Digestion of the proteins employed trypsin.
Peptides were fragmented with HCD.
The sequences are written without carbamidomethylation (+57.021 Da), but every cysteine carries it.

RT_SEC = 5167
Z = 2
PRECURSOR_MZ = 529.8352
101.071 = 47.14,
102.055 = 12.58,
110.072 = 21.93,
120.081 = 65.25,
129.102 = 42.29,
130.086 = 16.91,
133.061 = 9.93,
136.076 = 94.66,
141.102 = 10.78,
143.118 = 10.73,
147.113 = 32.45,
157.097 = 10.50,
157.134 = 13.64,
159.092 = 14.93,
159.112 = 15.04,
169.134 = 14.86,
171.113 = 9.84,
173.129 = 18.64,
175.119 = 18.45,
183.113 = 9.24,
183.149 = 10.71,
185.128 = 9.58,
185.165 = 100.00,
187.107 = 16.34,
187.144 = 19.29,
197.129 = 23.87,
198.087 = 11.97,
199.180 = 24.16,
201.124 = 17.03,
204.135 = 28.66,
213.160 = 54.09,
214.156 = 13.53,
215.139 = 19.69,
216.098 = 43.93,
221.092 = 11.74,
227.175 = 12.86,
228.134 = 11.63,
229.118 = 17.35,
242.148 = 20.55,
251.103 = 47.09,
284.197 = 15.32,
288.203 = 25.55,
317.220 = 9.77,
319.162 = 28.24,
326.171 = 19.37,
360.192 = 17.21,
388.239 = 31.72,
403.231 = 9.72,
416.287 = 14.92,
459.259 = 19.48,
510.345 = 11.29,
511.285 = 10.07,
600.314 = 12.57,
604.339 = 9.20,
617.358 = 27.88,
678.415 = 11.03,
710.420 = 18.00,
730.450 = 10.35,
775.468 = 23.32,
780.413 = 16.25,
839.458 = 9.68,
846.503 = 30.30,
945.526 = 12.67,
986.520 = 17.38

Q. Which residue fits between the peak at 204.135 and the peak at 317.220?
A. Observed 113.085, residue mass 113.084, matched to leucine or isoleucine (L/I).

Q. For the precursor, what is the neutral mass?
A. 1057.656 Da, the result of (m/z minus 1.00728) times 2.

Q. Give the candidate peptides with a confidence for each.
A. VIAPYVVIGK (prob. 99%)

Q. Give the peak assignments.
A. 147.113 -> y1 +K, 204.135 -> y2 +G, 317.220 -> y3 +I, 416.287 -> y4 +V, 678.415 -> y6 +YV, 775.468 -> y7 +P, 388.239 -> y7(2+), 846.503 -> y8 +A, 213.160 -> b2 +VI, 284.197 -> b3 +A, 129.102 -> y1-H2O, 130.086 -> y1-NH3, 187.107 -> y2-NH3, 185.165 -> a2, 360.192 -> internal-PYV, 459.259 -> internal-PYVV, 136.076 -> Imm-Y

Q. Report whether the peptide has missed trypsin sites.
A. No, none.

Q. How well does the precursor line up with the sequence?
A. The theoretical value, m/z 529.8341, yields a relative error of +2.2 ppm.

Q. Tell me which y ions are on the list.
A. y1, y2, y3, y4, y6, y7 and y8.

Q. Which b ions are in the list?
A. b2 and b3.